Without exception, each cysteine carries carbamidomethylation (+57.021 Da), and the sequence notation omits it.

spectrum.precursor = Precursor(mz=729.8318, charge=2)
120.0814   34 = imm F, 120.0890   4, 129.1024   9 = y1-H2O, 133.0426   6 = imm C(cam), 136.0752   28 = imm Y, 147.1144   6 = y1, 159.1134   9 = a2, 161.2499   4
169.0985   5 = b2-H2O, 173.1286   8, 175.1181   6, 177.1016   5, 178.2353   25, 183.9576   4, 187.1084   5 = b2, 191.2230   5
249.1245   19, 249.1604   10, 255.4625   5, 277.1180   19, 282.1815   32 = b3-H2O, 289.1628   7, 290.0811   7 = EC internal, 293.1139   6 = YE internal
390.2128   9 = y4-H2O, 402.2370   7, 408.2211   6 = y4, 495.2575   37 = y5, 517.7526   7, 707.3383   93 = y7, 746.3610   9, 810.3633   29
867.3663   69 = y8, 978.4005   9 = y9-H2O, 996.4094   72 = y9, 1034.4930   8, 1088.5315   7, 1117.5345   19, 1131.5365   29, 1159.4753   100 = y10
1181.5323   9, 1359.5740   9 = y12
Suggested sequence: VSIYECPDSGGFK
Est. probability: 0.99
Theoretical neutral mass: 1457.6497 Da
Bonds covered: 9 of 12
Neutral mass: 1457.649 Da

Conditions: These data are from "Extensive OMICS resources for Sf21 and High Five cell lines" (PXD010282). The study covers Spodoptera frugiperda and Trichoplusia ni. Conditions of this sample: strain: High Five; material: cells; extract: tryptic peptides, high pH reversed-phase prefractionated; method: MaxQuant Andromeda peak list, HCD FTMS. Enzyme: trypsin. Fragment peaks have been charge-reduced to 1+ wherever their charge could be determined.